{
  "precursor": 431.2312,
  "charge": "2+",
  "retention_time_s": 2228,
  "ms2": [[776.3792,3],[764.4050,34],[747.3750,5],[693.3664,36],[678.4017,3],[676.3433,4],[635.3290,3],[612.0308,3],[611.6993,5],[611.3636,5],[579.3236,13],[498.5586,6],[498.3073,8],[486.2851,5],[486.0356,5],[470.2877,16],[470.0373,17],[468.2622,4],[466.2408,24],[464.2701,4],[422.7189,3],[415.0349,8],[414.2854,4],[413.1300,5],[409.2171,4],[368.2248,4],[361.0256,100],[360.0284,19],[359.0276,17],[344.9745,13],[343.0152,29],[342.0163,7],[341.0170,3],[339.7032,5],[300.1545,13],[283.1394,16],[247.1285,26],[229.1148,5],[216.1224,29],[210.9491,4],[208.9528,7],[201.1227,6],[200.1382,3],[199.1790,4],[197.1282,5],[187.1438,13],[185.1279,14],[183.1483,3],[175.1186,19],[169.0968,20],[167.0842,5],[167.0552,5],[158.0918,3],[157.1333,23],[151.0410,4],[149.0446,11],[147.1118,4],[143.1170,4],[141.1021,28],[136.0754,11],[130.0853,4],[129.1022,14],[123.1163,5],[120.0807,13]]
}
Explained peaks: {"imm Y": 136.08, "a2": 141.10, "y1-NH3": 158.09, "b2": 169.10, "y1": 175.12, "b3": 283.14, "y3": 409.22, "prec-NH3²⁺": 422.72, "y4": 466.24, "y5": 579.32, "y6-NH3": 676.34, "y6": 693.37, "y7-NH3": 747.38, "y7": 764.41}
Candidates: {"PANLGYAR": 0.99}
Modifications: none; Theoretical neutral mass: 860.4505 Da; Mass error: -3.0 ppm; Matched intensity: 30%; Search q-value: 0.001; Protein: Transmembrane 7 superfamily member 3 (TM7SF3, Q9NS93); Taxon: Homo sapiens; Peptide ends: one end was not made by the enzyme; Order taken from the database: Y6-A7

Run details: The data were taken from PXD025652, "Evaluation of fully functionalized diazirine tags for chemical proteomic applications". Derived from Homo sapiens. The peptides result from digestion with trypsin. The spectra come from Orbitrap Fusion Lumos, and fragmentation was by HCD.